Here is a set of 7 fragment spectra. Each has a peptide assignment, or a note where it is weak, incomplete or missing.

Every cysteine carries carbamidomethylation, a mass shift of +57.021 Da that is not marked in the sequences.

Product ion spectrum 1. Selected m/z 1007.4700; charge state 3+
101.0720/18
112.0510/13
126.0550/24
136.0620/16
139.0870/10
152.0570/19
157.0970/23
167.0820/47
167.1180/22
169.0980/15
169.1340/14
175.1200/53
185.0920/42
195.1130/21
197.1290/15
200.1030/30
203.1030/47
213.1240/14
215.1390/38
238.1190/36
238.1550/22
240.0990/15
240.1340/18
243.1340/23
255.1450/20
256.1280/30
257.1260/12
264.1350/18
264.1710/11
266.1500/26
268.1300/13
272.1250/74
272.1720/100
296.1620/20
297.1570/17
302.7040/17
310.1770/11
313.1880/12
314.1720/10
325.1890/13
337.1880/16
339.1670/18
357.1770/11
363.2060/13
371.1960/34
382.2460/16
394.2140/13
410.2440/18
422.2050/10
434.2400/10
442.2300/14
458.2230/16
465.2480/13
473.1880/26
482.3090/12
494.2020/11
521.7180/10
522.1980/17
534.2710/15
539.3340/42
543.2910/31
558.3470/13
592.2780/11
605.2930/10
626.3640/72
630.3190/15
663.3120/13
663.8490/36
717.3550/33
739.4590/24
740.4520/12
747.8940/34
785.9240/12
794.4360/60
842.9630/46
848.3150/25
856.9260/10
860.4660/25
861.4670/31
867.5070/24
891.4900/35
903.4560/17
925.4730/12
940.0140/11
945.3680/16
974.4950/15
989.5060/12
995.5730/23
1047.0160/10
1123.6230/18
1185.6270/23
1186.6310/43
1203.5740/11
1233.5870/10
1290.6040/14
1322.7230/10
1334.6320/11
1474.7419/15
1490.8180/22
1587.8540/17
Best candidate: PSATTASTNGANGASAS(ph)PAPGNLSANDNIRR (prob. 65%); else PSATTASTNGANGAS(ph)ASPAPGNLSANDNIRR (prob. 15%); else PSATTAS(ph)TNGANGASASPAPGNLSANDNIRR (prob. 5%)
These differ only in where the modification sits.
Explained peaks, taking the likeliest candidate:
m/z 175.1200: y1
m/z 558.3470: y4
m/z 337.1880: y5++
m/z 394.2140: y6++
m/z 663.8490: y12++
m/z 747.8940: y14++
m/z 185.0920: b2
m/z 256.1280: b3
m/z 357.1770: b4
m/z 458.2230: b5
m/z 717.3550: b8
m/z 925.4730: y19-H3PO4++
m/z 167.0820: b2-H2O
m/z 238.1190: b3-H2O
m/z 339.1670: b4-H2O
m/z 157.0970: a2

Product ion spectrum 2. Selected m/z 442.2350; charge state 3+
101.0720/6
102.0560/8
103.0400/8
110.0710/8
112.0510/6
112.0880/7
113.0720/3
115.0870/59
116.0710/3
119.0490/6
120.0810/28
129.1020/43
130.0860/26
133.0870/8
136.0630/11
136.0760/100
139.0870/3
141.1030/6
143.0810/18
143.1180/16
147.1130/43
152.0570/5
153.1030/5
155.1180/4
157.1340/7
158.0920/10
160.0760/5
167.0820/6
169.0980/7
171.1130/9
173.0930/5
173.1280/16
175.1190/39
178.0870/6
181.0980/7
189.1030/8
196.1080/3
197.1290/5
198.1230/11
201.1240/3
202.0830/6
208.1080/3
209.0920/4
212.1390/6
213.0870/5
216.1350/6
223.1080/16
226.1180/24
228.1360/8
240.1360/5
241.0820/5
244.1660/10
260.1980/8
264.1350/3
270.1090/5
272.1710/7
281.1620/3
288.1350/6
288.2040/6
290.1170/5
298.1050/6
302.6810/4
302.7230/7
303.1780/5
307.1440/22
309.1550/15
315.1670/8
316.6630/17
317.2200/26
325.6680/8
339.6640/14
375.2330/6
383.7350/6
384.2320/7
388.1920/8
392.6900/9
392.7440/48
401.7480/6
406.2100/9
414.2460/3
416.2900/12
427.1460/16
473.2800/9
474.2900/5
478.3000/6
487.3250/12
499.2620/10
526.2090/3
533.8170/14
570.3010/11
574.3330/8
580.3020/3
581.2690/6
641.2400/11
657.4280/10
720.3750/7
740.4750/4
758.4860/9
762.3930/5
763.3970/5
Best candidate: AAES(ph)KTGLAVGLK (prob. 85%); else AAESKT(ph)GLAVGLK (prob. 10%)
These differ only in where the modification sits.
Explained peaks, taking the likeliest candidate:
m/z 147.1130: y1
m/z 260.1980: y2
m/z 317.2200: y3
m/z 416.2900: y4
m/z 487.3250: y5
m/z 244.1660: y5++
m/z 657.4280: y7
m/z 758.4860: y8
m/z 143.0810: b2
m/z 129.1020: y1-H2O
m/z 130.0860: y1-NH3
m/z 740.4750: y8-H2O
m/z 478.3000: y10-H3PO4++
m/z 115.0870: a2
m/z 228.1360: internal AVG
m/z 102.0560: Imm-E

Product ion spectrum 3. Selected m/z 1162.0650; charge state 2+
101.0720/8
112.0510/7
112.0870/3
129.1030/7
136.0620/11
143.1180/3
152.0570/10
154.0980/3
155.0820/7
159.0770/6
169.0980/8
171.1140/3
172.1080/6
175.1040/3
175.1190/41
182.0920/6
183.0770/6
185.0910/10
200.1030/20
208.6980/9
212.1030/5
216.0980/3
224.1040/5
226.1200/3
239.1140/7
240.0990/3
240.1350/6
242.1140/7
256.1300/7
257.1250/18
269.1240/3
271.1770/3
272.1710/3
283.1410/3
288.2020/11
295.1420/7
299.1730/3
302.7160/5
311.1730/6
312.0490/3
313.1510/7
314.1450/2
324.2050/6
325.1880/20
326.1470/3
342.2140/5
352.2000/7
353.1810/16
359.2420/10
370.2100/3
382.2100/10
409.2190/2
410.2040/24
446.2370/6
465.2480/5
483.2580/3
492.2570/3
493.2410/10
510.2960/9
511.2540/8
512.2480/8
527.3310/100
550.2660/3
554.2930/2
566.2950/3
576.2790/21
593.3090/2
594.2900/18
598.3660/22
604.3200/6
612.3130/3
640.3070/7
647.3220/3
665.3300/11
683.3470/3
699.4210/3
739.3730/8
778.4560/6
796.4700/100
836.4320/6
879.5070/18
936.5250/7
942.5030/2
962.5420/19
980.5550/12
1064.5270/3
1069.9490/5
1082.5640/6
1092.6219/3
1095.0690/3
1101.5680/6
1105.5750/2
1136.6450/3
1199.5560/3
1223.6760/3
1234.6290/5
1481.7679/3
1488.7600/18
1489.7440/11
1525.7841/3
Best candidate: QAGLGTTASNTSGVTT(ph)PTAPAAIR (prob. 95%)
Explained peaks:
m/z 175.1190: y1
m/z 288.2020: y2
m/z 359.2420: y3
m/z 527.3310: y5
m/z 598.3660: y6
m/z 699.4210: y7
m/z 796.4700: y8
m/z 1234.6290: y12
m/z 200.1030: b2
m/z 257.1250: b3
m/z 370.2100: b4
m/z 271.1770: y2-NH3
m/z 342.2140: y3-NH3
m/z 778.4560: y8-H2O
m/z 879.5070: y9-H3PO4
m/z 980.5550: y10-H3PO4
m/z 1136.6450: y12-H3PO4
m/z 1223.6760: y13-H3PO4
m/z 1525.7841: y16-H3PO4
m/z 182.0920: b2-H2O
m/z 183.0770: b2-NH3
m/z 239.1140: b3-H2O
m/z 240.0990: b3-NH3
m/z 352.2000: b4-H2O
m/z 353.1810: b4-NH3
m/z 409.2190: b5-H2O
m/z 410.2040: b5-NH3
m/z 511.2540: b6-NH3
m/z 683.3470: b8-NH3
m/z 101.0720: a1
m/z 172.1080: a2
m/z 143.1180: internal GL-CO
m/z 159.0770: internal GT
m/z 169.0980: internal AP
m/z 171.1140: internal GL
m/z 216.0980: internal NT
m/z 240.1350: internal APA
m/z 299.1730: internal AGLG
m/z 311.1730: internal APAA
m/z 112.0870: Imm-R-NH3

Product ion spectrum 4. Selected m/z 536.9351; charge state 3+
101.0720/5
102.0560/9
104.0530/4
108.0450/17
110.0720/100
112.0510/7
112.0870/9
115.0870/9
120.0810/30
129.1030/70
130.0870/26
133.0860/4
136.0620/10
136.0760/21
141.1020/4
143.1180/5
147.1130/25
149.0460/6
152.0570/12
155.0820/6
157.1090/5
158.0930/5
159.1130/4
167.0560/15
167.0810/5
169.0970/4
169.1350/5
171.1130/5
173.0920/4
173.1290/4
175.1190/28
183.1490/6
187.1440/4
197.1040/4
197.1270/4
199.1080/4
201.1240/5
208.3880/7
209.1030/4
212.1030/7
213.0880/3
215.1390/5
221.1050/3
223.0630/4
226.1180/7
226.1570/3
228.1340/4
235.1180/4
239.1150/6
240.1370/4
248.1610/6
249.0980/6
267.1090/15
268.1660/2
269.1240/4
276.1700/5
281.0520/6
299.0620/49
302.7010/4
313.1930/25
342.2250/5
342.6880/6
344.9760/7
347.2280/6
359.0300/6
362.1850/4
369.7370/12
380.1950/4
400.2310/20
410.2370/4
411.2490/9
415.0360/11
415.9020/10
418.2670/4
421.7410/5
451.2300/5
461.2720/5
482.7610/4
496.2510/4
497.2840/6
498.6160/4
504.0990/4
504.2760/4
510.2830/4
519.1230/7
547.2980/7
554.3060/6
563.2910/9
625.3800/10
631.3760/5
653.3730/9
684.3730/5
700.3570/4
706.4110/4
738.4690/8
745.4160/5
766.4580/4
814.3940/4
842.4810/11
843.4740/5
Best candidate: GRKS(ph)PTFAHEASLK (prob. 90%); else GRKSPT(ph)FAHEASLK (prob. 5%)
These differ only in where the modification sits.
Explained peaks, taking the likeliest candidate:
m/z 147.1130: y1
m/z 347.2280: y3
m/z 418.2670: y4
m/z 684.3730: y6
m/z 342.6880: y6++
m/z 342.2250: b3
m/z 129.1030: y1-H2O
m/z 130.0870: y1-NH3
m/z 201.1240: y4-NH3++
m/z 197.1040: b2-NH3
m/z 411.2490: b4-H3PO4
m/z 482.7610: b9-H3PO4++
m/z 504.2760: precursor-H3PO4+++
m/z 102.0560: Imm-E
m/z 110.0720: Imm-H
m/z 112.0870: Imm-R-NH3
m/z 120.0810: Imm-F

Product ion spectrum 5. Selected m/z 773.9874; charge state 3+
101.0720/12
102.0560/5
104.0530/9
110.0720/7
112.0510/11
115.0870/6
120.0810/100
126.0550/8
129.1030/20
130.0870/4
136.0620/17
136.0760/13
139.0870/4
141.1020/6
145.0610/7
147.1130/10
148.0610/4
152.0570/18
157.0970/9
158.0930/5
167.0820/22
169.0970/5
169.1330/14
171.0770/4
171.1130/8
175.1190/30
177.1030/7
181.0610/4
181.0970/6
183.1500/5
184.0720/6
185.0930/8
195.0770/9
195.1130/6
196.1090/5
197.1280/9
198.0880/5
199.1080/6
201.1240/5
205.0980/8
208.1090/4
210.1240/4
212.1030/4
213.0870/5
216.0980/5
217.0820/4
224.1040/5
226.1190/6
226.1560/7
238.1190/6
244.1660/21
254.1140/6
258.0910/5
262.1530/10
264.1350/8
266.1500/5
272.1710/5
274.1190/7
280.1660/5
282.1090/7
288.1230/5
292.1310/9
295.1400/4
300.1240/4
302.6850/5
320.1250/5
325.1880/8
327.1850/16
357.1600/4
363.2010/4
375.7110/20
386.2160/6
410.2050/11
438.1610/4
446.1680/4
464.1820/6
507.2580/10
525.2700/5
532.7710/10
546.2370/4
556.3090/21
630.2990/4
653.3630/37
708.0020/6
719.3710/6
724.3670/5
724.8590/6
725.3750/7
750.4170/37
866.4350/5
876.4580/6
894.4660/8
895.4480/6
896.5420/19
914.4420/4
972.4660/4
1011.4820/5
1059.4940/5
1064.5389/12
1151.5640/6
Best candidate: SGFGDDGFGSGS(ph)QFGSPPPSQPK (prob. 45%); else SGFGDDGFGS(ph)GSQFGSPPPSQPK (prob. 25%); else SGFGDDGFGSGSQFGS(ph)PPPSQPK (prob. 15%)
These differ only in where the modification sits.
Explained peaks, taking the likeliest candidate:
m/z 147.1130: y1
m/z 244.1660: y2
m/z 556.3090: y5
m/z 653.3630: y6
m/z 327.1850: y6++
m/z 750.4170: y7
m/z 375.7110: y7++
m/z 894.4660: y9
m/z 145.0610: b2
m/z 292.1310: b3
m/z 464.1820: b5
m/z 129.1030: y1-H2O
m/z 130.0870: y1-NH3
m/z 226.1560: y2-H2O
m/z 876.4580: y9-H2O
m/z 274.1190: b3-H2O
m/z 446.1680: b5-H2O
m/z 264.1350: a3
m/z 320.1250: internal FGD
m/z 410.2050: internal PPSQ
m/z 507.2580: internal PPPSQ
m/z 101.0720: Imm-Q
m/z 120.0810: Imm-F

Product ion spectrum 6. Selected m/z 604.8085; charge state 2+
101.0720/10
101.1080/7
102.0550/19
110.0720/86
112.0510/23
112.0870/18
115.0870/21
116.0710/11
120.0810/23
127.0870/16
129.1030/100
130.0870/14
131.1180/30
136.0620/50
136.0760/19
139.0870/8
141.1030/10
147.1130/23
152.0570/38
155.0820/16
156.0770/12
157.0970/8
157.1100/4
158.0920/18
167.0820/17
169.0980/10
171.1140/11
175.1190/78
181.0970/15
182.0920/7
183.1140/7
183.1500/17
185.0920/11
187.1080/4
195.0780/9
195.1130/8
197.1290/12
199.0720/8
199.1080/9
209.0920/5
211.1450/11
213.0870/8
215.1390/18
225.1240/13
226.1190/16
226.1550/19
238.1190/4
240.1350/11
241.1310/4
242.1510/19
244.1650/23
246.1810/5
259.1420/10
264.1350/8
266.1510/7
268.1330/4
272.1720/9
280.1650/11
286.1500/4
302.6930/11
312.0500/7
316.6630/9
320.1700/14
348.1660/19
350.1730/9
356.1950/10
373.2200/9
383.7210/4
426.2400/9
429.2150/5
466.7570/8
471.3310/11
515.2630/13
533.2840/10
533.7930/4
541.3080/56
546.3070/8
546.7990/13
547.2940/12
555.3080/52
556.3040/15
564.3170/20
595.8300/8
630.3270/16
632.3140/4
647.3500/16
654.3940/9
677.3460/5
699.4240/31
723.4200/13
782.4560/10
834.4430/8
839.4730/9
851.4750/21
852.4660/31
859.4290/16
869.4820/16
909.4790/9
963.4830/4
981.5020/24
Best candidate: LQST(ph)PSQIVR (prob. 70%); else LQS(ph)TPSQIVR (prob. 15%)
These differ only in where the modification sits.
Explained peaks, taking the likeliest candidate:
m/z 175.1190: y1
m/z 699.4240: y6
m/z 242.1510: b2
m/z 157.1100: y1-H2O
m/z 158.0920: y1-NH3
m/z 782.4560: y7-H3PO4
m/z 869.4820: y8-H3PO4
m/z 225.1240: b2-NH3
m/z 101.0720: Imm-Q
m/z 112.0870: Imm-R-NH3

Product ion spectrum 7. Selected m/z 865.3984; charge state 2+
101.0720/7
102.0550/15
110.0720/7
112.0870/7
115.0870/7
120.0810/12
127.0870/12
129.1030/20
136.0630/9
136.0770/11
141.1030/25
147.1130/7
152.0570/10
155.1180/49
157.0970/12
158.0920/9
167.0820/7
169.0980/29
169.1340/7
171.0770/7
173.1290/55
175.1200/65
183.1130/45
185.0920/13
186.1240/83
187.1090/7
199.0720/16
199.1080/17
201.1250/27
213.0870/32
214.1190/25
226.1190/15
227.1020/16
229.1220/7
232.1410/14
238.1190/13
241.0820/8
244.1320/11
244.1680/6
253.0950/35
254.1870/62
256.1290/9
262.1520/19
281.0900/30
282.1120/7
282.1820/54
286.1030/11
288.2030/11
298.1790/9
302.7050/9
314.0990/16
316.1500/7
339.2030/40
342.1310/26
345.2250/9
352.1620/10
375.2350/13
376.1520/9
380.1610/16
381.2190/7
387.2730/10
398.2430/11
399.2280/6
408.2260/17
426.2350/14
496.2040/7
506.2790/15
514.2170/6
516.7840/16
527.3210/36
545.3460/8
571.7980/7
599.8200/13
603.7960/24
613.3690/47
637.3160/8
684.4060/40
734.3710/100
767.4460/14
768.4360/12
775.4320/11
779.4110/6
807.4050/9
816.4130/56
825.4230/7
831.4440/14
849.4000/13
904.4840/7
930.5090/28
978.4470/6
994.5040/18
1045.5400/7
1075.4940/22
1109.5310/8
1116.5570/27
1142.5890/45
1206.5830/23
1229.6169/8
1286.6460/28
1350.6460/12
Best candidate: S(ph)IVGSPDYM(ox)APEVLR (prob. 99%)
Explained peaks:
m/z 175.1200: y1
m/z 288.2030: y2
m/z 387.2730: y3
m/z 613.3690: y5
m/z 684.4060: y6
m/z 831.4440: y7
m/z 994.5040: y8
m/z 1109.5310: y9
m/z 1206.5830: y10
m/z 603.7960: y10++
m/z 1350.6460: y12
m/z 281.0900: b2
m/z 380.1610: b3
m/z 158.0920: y1-NH3
m/z 767.4460: y7-CH4SO
m/z 930.5090: y8-CH4SO
m/z 1045.5400: y9-CH4SO
m/z 1142.5890: y10-CH4SO
m/z 571.7980: y10-CH4SO++
m/z 1229.6169: y11-CH4SO
m/z 1286.6460: y12-CH4SO
m/z 183.1130: b2-H3PO4
m/z 282.1820: b3-H3PO4
m/z 339.2030: b4-H3PO4
m/z 426.2350: b5-H3PO4
m/z 253.0950: a2
m/z 352.1620: a3
m/z 816.4130: precursor-H3PO4++
m/z 226.1190: internal VGS-H2O
m/z 244.1320: internal VGS
m/z 376.1520: internal PDY
m/z 102.0550: Imm-E
m/z 112.0870: Imm-R-NH3
m/z 136.0770: Imm-Y

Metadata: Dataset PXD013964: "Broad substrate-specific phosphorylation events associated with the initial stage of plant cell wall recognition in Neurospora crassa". The specimen is from Neurospora crassa. The proteins underwent trypsin digestion. Analysis was carried out on Q Exactive.